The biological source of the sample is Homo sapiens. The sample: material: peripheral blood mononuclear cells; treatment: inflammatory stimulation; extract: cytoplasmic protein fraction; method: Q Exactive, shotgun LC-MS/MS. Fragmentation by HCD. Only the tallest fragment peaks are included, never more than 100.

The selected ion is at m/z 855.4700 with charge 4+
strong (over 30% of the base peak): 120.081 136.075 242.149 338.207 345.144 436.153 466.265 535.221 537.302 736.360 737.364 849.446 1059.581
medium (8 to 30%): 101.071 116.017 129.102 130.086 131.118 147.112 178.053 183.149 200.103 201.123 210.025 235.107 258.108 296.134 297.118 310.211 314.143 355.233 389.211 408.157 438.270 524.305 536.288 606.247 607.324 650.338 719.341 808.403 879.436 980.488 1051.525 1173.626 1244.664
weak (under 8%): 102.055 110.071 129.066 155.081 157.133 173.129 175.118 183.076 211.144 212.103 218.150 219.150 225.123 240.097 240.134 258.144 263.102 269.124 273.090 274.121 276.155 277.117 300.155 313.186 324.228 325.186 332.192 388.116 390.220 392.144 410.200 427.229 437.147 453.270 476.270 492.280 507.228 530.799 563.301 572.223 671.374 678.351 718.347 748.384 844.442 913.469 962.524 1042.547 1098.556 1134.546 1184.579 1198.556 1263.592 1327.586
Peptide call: [+42.0106]-ISKVSGGGEKVQHVKDIILQSNPLLEAFGNAK
Match confidence: 0.90
Theoretical neutral mass: 3417.8620 Da
Protein: Unconventional myosin-If (MYO1F, O00160)
Precursor neutral mass: 3417.851 Da
Annotation: 101.071 = immonium Q | 102.055 = immonium E | 110.071 = immonium H | 120.081 = immonium F | 129.102 = y1-H2O | 130.086 = y1-NH3 | 147.112 = y1 | 201.123 = y2-NH3 | 218.150 = y2 | 225.123 = b2-H2O | 324.228 = internal-PLL | 325.186 = internal-NPL | 332.192 = y3 | 355.233 = internal-ILQ | 389.211 = y4 | 438.270 = internal-NPLL | 453.270 = b4-NH3 | 524.305 = internal-PLLEA | 536.288 = y5 | 607.324 = y6 | 671.374 = b7 | 718.347 = y7-H2O | 719.341 = y7-NH3 | 736.360 = y7 | 849.446 = y8 | 962.524 = y9 | 1042.547 = y10-NH3 | 1059.581 = y10 | 1173.626 = y11